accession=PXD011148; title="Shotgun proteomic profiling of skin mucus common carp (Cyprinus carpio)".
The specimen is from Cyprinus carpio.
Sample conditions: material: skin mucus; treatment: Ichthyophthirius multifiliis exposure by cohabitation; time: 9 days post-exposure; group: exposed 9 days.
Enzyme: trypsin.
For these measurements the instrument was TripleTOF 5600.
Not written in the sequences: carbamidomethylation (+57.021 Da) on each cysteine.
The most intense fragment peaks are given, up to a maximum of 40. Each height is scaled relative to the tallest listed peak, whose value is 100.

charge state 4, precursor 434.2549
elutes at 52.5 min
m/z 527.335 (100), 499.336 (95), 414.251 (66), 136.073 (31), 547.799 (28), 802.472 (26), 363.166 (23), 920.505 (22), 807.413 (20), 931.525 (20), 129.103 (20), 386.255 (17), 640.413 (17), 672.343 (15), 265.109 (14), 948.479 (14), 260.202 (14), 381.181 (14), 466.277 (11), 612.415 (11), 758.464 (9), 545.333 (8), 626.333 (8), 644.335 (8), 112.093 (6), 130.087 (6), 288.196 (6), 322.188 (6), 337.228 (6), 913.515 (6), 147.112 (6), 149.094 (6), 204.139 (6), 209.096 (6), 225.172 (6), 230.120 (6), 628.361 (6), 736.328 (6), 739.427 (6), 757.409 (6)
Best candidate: RISGLIYEETRGVLK, possible, 60%; else RLSGLIYEETRGVLK, unlikely, 30%
Mass alone cannot separate the I and L versions.
Matched peaks (first sequence):
y1-H2O+: 129.10
y1-NH3+: 130.09
Imm-Y: 136.07
y1+: 147.11
a4+: 386.26
b4+: 414.25
a5+: 499.34
b5+: 527.34
y9++: 547.80
b6+: 640.41
y7+: 802.47
y8-H2O+: 913.52
y8+: 931.53